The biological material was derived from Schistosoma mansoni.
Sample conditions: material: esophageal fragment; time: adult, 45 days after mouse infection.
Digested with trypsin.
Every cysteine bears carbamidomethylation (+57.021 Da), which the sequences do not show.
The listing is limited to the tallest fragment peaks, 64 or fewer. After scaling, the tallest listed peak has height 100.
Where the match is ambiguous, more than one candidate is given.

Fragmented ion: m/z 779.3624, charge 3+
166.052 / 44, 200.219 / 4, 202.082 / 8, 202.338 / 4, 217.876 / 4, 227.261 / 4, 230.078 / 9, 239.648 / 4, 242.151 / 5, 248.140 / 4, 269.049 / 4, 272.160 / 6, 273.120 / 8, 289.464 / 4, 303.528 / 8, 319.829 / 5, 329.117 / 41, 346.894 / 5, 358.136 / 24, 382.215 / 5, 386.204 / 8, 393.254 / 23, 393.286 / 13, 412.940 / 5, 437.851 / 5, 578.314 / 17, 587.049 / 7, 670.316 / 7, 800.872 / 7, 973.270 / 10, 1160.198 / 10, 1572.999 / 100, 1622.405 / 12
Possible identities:
#1 NDQLQALFTESEFVNSALYM[+15.9949]	high
Mods: oxidation on M20 | Molecular formula: C103H154N24O36S | Calculated mass: 2335.0678 Da | Intensity explained: 36% | Bond coverage: 5 of 19 | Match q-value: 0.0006 | Protein match: Family C2 unassigned peptidase (C02 family) (A0A3Q0KJ03) | Organism: Schistosoma mansoni | Order not shown by the fragments: N1-D2, L4-A6, L7-L18
Explained peaks: 166.05: y1, 202.08: a2, 230.08: b2, 272.16: int(SAL), 273.12: int(NSA), 329.12: y2, 358.14: b3, 386.20: int(NSAL), 670.32: b6